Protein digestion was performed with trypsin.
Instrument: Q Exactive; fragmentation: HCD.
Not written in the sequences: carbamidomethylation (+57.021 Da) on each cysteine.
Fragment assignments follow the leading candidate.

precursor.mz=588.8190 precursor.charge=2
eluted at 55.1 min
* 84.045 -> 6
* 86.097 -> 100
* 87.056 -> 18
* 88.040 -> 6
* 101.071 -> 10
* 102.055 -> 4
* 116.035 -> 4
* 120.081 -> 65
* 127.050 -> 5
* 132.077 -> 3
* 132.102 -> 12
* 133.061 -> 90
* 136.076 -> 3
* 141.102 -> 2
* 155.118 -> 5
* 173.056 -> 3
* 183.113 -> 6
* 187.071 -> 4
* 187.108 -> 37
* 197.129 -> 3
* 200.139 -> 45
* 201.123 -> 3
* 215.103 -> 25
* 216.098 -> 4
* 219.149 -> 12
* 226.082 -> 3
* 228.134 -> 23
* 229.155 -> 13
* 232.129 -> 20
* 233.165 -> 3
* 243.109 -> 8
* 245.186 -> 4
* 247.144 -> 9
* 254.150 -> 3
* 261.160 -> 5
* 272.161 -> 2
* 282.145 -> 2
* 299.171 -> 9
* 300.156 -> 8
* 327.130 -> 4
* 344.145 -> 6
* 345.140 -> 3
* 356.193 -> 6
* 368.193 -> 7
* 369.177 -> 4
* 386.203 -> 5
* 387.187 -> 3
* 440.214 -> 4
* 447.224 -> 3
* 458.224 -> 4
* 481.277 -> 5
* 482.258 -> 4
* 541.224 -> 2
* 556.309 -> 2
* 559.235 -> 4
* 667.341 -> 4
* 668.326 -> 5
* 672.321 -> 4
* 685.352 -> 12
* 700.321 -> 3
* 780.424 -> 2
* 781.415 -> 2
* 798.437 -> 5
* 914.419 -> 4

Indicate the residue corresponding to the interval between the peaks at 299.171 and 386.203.
The spacing of 87.032 matches serine (S), whose residue mass is 87.032.

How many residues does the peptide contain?
The peptide is 11 residues long.

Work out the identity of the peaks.
133.061 y1 +N, 232.129 y2 +V, 228.134 b2 +NI, 299.171 b3 +A, 386.203 b4 +S, 556.309 b6 +LG, 685.352 b7 +E, 798.437 b8 +I, 116.035 y1-NH3, 215.103 y2-NH3, 282.145 b3-NH3, 368.193 b4-H2O, 369.177 b4-NH3, 481.277 b5-H2O, 482.258 b5-NH3, 667.341 b7-H2O, 668.326 b7-NH3, 780.424 b8-H2O, 781.415 b8-NH3, 87.056 a1, 200.139 a2, 183.113 internal SL-H2O, 187.071 internal GE, 201.123 internal SL, 219.149 internal FV-CO, 233.165 internal IF-CO, 247.144 internal FV, 254.150 internal IAS-H2O, 261.160 internal IF, 272.161 internal IAS, 300.156 internal LGE, 387.187 internal SLGE, 447.224 internal GEIF, 84.045 immonium E-H2O, 86.097 immonium L/I, 102.055 immonium E, 120.081 immonium F

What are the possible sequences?
NIASLGEIFVN, probability 99%

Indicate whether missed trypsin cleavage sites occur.
None present.